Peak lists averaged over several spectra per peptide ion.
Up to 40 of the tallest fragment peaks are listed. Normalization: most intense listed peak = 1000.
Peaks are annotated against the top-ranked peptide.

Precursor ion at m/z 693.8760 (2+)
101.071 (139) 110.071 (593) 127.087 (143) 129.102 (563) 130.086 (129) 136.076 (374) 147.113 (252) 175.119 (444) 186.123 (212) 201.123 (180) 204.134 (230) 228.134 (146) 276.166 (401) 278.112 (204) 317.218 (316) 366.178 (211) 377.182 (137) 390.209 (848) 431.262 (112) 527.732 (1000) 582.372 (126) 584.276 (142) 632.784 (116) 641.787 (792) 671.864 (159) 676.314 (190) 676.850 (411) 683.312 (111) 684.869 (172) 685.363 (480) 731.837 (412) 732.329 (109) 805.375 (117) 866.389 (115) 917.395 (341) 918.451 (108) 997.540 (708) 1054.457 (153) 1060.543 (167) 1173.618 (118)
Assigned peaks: 175.12 (y1 +R); 390.21 (y3 +SQ); 805.38 (y7); 918.45 (y8 +I); 1060.54 (y10 +AA); 1173.62 (y11 +L); 582.37 (b5); 997.54 (b9); 684.87 (p-H2O(2+)); 685.36 (p-NH3(2+)); 101.07 (immonium Q)
Candidate: [Carbamidomethyl]-RLAAITAQDSQR (99%)
Modified residues: carbamidomethylation on the N-terminus | Calculated mass: 1385.7375 Da | Residues whose order the peaks leave open: T6-D9, S10-Q11

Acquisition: Taxon: Escherichia coli. Fragmentation was done with HCD.